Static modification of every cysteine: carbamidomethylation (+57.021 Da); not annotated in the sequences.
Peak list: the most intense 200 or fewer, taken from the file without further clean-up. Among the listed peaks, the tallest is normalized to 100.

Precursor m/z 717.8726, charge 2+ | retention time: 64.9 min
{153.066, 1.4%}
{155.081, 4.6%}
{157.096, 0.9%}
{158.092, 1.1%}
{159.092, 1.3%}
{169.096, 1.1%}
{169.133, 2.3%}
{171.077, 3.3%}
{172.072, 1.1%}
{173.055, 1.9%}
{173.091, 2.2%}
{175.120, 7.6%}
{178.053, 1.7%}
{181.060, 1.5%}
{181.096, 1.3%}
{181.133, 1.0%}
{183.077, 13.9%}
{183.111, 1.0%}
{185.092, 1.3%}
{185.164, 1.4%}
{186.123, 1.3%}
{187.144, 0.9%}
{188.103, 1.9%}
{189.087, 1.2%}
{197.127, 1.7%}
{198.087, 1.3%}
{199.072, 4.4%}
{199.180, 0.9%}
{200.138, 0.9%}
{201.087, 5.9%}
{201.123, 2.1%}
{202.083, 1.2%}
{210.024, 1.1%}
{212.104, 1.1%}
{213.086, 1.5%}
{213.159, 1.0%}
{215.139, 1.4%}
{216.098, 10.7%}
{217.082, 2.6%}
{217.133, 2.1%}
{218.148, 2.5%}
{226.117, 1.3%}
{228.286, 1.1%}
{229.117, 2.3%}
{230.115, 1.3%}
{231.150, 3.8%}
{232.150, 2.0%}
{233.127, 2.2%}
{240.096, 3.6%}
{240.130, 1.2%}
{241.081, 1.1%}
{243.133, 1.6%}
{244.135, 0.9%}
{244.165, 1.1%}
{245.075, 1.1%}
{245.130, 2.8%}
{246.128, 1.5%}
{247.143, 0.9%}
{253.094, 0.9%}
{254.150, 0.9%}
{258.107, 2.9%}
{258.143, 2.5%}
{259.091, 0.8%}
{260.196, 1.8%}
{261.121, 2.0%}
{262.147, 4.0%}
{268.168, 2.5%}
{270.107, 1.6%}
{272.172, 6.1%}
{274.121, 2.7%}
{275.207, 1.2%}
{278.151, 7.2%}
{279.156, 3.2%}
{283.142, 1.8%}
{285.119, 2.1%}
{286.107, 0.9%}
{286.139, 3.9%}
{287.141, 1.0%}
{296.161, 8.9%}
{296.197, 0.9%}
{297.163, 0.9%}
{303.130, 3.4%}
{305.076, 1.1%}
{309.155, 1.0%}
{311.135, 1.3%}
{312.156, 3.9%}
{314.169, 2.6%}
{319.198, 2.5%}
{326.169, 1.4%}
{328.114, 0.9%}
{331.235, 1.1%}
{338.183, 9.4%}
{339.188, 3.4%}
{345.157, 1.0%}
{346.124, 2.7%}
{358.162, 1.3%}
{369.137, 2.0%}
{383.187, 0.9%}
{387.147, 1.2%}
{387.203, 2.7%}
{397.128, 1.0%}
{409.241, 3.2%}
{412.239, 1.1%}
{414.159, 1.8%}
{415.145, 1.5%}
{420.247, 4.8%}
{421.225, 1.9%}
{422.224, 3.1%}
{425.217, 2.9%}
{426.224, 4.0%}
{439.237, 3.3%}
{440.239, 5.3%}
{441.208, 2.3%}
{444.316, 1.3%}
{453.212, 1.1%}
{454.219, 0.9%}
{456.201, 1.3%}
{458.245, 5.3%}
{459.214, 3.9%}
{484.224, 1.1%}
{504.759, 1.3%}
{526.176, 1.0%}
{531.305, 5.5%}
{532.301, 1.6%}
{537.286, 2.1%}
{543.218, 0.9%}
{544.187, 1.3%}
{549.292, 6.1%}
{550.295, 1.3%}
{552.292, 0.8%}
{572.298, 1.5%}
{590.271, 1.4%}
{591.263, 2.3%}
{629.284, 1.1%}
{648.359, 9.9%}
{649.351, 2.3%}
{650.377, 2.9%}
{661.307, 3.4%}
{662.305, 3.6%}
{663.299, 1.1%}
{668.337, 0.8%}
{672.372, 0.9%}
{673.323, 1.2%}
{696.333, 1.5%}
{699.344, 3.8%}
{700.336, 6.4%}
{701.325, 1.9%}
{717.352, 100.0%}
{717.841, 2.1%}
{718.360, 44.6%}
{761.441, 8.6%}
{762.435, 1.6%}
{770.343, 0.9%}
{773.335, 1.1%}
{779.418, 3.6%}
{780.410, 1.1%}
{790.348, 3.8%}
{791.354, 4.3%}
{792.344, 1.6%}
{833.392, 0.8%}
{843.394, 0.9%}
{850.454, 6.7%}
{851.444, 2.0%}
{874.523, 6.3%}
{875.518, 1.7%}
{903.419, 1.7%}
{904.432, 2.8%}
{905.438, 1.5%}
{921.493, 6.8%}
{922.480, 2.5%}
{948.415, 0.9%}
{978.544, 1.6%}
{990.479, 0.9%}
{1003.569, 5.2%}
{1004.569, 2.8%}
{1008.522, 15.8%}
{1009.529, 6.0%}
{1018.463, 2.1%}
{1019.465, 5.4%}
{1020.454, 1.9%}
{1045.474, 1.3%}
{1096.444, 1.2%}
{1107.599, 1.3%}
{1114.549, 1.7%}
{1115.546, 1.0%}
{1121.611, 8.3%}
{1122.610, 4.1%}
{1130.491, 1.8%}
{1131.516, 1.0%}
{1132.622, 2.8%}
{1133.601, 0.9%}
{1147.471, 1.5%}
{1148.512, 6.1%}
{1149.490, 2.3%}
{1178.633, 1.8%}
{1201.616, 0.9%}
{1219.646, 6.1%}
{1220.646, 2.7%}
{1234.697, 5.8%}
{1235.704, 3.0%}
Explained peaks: 216.098 b2, 648.359 y6, 761.441 y7, 874.523 y8, 549.292 y5, 1219.646 y11, 1003.569 y9, 420.247 y4, 199.072 b2-NH3, 303.130 b3, 1132.622 y10, 1004.569 y9+i, 1220.646 y11+i, 346.124 int. SEE, 319.198 y3, 218.148 y2, 201.123 y2-NH3, 285.119 b3-H2O, 188.103 a2, 414.159 b4-H2O, 875.518 y8+i, 415.145 b4-NH3, 198.087 b2-H2O, 544.187 b5-NH3, 550.295 y5+i, 286.107 b3-NH3, 328.114 int. SEE-H2O, 200.138 y2-H2O
Candidates, best first:
* TNSEELIVETTAK, 0.99
Modified residues: none
Molecular formula: C60H103N15O25
Theoretical neutral mass: 1433.7250 Da
Precursor error: +4.0 ppm
Matched intensity: 15%
Organism: Bombyx mori

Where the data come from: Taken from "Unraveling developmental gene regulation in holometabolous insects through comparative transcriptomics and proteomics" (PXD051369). The specimen is from Bombyx mori. Sample conditions: material: whole animal; time: egg, freshly laid (white); stage: egg. enzyme=trypsin. For these measurements the instrument was Orbitrap Exploris 480 and fragmentation was done by HCD.